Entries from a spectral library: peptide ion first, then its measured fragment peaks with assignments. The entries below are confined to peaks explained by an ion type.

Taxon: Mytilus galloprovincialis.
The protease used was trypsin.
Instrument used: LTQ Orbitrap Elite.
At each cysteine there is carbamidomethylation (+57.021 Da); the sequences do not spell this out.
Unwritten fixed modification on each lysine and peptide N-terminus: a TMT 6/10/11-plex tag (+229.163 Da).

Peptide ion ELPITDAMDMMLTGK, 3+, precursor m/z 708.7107
104.053 : 17% (immonium M)
217.082 : 12% (int(TD))
230.170 : 20% (intact tag)
247.075 : 11% (int(MD))
288.119 : 7% (int(TDA))
318.111 : 11% (int(DAM))
331.218 : 8% (a1+)
359.213 : 23% (b1+)
376.276 : 13% (y1+)
433.297 : 45% (y2+)
444.302 : 12% (a2+)
472.297 : 100% (b2+)
534.345 : 63% (y3+)
569.349 : 15% (b3+)
647.429 : 31% (y4+)
654.438 : 13% (a4+)
682.433 : 52% (b4+)
778.468 : 12% (y5+)
783.480 : 14% (b5+)
898.508 : 51% (b6+)
969.542 : 38% (b7+)
Probability correct: 99%

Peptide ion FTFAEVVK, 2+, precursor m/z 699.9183
120.080 : 14% (immonium F)
230.168 : 100% (intact tag)
320.157 : 5% (int(TFA))
349.241 : 21% (a1+)
376.273 : 31% (y1+)
377.236 : 18% (b1+)
450.287 : 9% (a2+)
475.340 : 16% (y2+)
478.282 : 21% (b2+)
574.407 : 8% (y3+)
597.355 : 13% (a3+)
625.350 : 17% (b3+)
696.386 : 22% (b4+)
703.451 : 7% (y4+)
774.487 : 9% (y5+)
797.432 : 10% (a5+)
825.427 : 39% (b5+)
924.494 : 15% (b6+)
Probability correct: 99%

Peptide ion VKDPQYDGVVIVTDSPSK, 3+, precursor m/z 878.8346
136.075 : 6% (immonium Y)
185.164 : 6% (int(VI-CO))
213.159 : 4% (int(VI))
230.169 : 42% (intact tag)
301.242 : 4% (a1+)
329.237 : 6% (b1+)
376.275 : 12% (y1+)
463.306 : 8% (y2+)
473.292 : 4% (int(KD))
560.358 : 46% (y3+)
647.391 : 50% (y4+)
762.418 : 16% (y5+)
801.521 : 100% (b3+)
863.464 : 33% (y6+)
962.531 : 25% (y7+)
998.636 : 16% (a5+)
1026.632 : 26% (b5+)
1075.620 : 15% (y8+)
1161.695 : 4% (a6+)
1174.683 : 4% (y9+)
1189.695 : 7% (b6+)
1304.718 : 57% (b7+)
1361.743 : 100% (b8+)
1460.803 : 49% (b9+)
1559.876 : 18% (b10+)
Probability correct: 99%